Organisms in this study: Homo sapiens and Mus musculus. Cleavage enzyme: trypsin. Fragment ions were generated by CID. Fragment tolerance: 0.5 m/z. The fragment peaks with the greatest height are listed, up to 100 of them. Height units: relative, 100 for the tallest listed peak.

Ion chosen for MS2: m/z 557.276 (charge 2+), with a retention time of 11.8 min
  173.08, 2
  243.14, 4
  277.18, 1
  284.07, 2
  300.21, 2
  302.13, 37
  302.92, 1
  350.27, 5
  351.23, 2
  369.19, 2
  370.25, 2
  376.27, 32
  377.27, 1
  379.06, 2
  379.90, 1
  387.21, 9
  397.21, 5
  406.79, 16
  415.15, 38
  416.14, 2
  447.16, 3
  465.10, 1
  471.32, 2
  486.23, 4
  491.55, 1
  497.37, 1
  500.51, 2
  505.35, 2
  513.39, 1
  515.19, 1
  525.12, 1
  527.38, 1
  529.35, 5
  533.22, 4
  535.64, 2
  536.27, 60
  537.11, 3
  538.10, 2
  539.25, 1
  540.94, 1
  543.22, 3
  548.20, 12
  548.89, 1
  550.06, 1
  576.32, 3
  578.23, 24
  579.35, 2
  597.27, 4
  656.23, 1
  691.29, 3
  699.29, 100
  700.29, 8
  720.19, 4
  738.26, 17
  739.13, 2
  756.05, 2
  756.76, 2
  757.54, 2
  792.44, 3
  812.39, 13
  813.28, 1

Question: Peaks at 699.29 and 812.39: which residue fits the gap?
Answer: Observed 113.10, residue mass 113.08, matched to leucine or isoleucine (L/I).

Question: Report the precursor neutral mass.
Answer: Mass (neutral) 1112.537 Da, computed as (m/z − 1.00728) × 2.

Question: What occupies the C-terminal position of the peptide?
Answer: Lysine [K].

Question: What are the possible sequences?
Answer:
* DGEIYC(+57.02)K(+229.16): 95%

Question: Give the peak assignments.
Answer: 284.07 = b3-H2O; 302.13 = b3; 376.27 = y1; 377.27 = y1 M+1; 387.21 = a4; 397.21 = b4-H2O; 406.79 = y4²⁺; 415.15 = b4; 416.14 = b4 M+1; 536.27 = y2; 537.11 = y2 M+1; 548.20 = parent-H2O²⁺; 578.23 = b5; 579.35 = b5 M+1; 699.29 = y3; 700.29 = y3 M+1; 720.19 = b6-H2O; 738.26 = b6; 739.13 = b6 M+1; 812.39 = y4; 813.28 = y4 M+1

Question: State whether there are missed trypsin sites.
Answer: Count: 0.

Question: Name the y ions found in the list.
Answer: y1, y2, y3 and y4.